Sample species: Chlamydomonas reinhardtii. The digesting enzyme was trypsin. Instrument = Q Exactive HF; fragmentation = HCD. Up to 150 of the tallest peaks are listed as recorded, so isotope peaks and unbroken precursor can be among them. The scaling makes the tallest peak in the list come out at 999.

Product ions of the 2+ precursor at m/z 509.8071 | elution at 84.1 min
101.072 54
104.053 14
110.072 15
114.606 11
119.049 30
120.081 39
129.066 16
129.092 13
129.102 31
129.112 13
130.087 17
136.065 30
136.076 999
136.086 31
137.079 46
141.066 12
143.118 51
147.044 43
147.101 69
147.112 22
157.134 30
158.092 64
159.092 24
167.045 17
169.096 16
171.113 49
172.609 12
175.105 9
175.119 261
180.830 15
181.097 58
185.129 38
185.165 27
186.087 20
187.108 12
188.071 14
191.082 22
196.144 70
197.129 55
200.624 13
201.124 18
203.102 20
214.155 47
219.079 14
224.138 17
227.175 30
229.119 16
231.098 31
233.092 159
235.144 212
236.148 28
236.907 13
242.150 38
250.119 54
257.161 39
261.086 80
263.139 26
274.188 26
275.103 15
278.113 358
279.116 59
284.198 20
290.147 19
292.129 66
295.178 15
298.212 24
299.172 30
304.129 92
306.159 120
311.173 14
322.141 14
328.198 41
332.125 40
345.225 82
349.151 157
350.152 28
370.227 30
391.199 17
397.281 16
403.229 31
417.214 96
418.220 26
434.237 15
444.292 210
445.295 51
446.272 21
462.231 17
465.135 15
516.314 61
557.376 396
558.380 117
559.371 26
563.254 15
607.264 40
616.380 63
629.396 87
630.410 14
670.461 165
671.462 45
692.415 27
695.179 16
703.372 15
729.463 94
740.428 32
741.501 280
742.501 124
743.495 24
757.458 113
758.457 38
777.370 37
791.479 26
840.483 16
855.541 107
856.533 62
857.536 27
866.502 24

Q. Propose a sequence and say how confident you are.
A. YNALLVAVR
P(correct): 0.99

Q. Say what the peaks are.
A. imm R at 129.112, imm Y at 136.076, imm Y M+1 at 137.079, int VA-CO at 143.118, int AL-CO at 157.134, y1-NH3 at 158.092, int VA at 171.113, y1 at 175.119, int AL at 185.129, int NA at 186.087, int LL at 227.175, a2 at 250.119, y2-NH3 at 257.161, b2-NH3 at 261.086, y2 at 274.188, b2 at 278.113, b2 M+1 at 279.116, int LVA at 284.198, int ALL at 298.212, int NAL at 299.172, y3-NH3 at 328.198, b3-NH3 at 332.125, y3 at 345.225, b3 at 349.151, b3 M+1 at 350.152, int ALLV at 397.281, a4 at 434.237, y4 at 444.292, y4 M+1 at 445.295, b4 at 462.231, y5 at 557.376, y5 M+1 at 558.380, y6 at 670.461, y6 M+1 at 671.462, y7 at 741.501, y7 M+1 at 742.501, y8 at 855.541

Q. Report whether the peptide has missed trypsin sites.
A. No.